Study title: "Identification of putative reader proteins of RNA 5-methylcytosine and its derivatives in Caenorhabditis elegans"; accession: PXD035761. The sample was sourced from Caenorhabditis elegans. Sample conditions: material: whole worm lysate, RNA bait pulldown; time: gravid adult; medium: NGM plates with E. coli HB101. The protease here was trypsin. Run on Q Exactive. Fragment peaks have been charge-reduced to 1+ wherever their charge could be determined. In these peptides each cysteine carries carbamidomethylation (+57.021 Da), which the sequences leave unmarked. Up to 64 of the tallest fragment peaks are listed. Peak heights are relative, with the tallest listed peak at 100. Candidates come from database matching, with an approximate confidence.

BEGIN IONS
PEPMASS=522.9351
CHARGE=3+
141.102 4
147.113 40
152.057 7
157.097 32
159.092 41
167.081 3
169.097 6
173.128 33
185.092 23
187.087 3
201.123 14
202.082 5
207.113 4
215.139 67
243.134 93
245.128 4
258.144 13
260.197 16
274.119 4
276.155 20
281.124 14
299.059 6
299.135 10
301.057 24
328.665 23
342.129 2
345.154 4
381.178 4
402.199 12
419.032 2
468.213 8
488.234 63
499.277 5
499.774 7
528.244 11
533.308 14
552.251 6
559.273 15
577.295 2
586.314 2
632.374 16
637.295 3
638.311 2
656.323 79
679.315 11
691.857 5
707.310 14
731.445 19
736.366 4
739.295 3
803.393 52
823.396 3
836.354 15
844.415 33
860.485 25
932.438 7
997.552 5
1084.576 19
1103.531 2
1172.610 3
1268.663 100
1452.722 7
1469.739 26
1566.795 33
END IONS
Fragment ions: [(147.11, "y1 +K"), (260.20, "y2 +I"), (533.31, "y4 +SW"), (632.37, "y5 +V"), (731.45, "y6 +V"), (860.49, "y7 +E"), (997.55, "y8 +H"), (499.28, "y8^2"), (1084.58, "y9 +S"), (586.31, "y10^2 +S"), (1268.66, "y11 +P"), (691.86, "y12^2 +N"), (1469.74, "y13 +S"), (185.09, "b2 +PS"), (299.14, "b3 +N"), (707.31, "b7"), (836.35, "b8 +E"), (468.21, "b9^2 +V"), (1452.72, "y13-NH3"), (167.08, "b2-H2O"), (281.12, "b3-H2O"), (345.15, "b7-H2O^2"), (157.10, "a2"), (679.32, "a7"), (1566.80, "parent"), (202.08, "SN internal"), (274.12, "SW internal"), (637.30, "PSSHEV internal"), (159.09, "immonium W")]
Possible peptides: {"PSNPSSHEVVSWIK": 0.99}
Formula: C70H107N19O22 | Monoisotopic mass: 1565.7838 Da | Precursor mass error: -0.2 ppm | Bond coverage: 12 of 13 | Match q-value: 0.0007 | Protein's organism: Caenorhabditis elegans